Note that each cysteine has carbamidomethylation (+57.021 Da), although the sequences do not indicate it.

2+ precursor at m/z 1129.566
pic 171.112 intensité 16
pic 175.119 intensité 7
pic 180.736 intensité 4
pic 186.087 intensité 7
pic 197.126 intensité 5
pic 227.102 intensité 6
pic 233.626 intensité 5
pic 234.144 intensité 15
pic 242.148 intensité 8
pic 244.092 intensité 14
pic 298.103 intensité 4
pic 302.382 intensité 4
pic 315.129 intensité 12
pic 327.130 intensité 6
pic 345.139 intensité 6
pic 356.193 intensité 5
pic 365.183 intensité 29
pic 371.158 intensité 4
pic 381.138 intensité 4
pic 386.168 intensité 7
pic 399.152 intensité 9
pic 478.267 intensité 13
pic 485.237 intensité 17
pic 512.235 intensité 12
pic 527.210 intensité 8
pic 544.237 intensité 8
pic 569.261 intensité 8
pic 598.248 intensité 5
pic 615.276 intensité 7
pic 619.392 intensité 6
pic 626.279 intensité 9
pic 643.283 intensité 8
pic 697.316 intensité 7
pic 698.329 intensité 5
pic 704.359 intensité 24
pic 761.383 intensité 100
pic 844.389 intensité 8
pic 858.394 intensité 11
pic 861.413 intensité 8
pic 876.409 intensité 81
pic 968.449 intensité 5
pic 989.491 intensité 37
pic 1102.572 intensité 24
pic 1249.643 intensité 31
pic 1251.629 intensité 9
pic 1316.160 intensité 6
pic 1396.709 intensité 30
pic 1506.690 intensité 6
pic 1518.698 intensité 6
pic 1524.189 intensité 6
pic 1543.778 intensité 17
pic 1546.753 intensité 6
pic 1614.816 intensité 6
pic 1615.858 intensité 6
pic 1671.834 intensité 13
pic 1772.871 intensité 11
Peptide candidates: unknown

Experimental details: Sample: Homo sapiens. The spectra were recorded on Q Exactive.